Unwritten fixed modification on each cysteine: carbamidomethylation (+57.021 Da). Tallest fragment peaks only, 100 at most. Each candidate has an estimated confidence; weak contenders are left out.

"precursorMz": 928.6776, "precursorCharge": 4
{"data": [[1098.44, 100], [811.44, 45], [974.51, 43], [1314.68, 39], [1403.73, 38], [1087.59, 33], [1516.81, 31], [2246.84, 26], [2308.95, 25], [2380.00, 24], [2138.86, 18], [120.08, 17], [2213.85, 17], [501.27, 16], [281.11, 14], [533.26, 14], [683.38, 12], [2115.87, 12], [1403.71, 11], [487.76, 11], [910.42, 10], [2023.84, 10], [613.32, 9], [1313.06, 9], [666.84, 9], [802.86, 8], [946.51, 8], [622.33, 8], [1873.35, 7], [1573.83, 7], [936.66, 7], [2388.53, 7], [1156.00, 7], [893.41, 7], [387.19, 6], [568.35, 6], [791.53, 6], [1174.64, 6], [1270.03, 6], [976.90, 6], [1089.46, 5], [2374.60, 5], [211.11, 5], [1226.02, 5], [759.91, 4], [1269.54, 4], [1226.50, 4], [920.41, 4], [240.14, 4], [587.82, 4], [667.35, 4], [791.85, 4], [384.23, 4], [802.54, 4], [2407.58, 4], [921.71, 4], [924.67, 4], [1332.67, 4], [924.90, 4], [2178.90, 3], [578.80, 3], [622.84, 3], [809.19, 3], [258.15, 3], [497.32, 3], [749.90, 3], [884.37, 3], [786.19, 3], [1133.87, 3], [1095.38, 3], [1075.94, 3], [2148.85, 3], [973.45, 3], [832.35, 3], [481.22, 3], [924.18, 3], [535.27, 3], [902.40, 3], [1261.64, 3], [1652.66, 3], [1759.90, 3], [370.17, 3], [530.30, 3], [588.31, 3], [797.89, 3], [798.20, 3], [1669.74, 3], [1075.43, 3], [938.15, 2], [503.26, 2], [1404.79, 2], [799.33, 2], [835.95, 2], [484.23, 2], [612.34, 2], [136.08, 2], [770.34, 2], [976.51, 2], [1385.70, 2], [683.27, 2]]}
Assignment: RVQLADQYLSSAALGDANADAISQGTFYGGGQAAASE plus a calcium ion in place of two protons (+37.947 Da), site not determined, probability 40%
Annotated peaks:
m/z 811.44: b7
m/z 974.51: b8
m/z 1314.68: b12-H2O
m/z 1403.73: b13
m/z 1087.59: b9
m/z 1516.81: b14
m/z 2308.95: y24
m/z 2380.00: y25
m/z 2138.86: y22
m/z 120.08: immonium F
m/z 683.38: b6
m/z 487.76: b8 2+
m/z 2023.84: y21
m/z 666.84: b12 2+
m/z 946.51: a8
m/z 622.33: b11-H2O 2+
m/z 1573.83: b15
m/z 387.19: int DAIS
m/z 568.35: b5
m/z 1174.64: b10
m/z 587.82: b10 2+
m/z 384.23: b3
m/z 1332.67: b12
m/z 578.80: b10-H2O 2+
m/z 497.32: b4
m/z 749.90: b14-H2O 2+
m/z 924.18: precursor-H2O 4+
m/z 1261.64: b11
m/z 1652.66: y17
m/z 1759.90: b17
m/z 1385.70: b13-H2O

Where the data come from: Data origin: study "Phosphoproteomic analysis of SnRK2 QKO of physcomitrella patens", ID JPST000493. Experimental condition: organism: Physcomitrella patens. Enzymatic digestion was performed using trypsin. Analysis was carried out on TripleTOF 5600.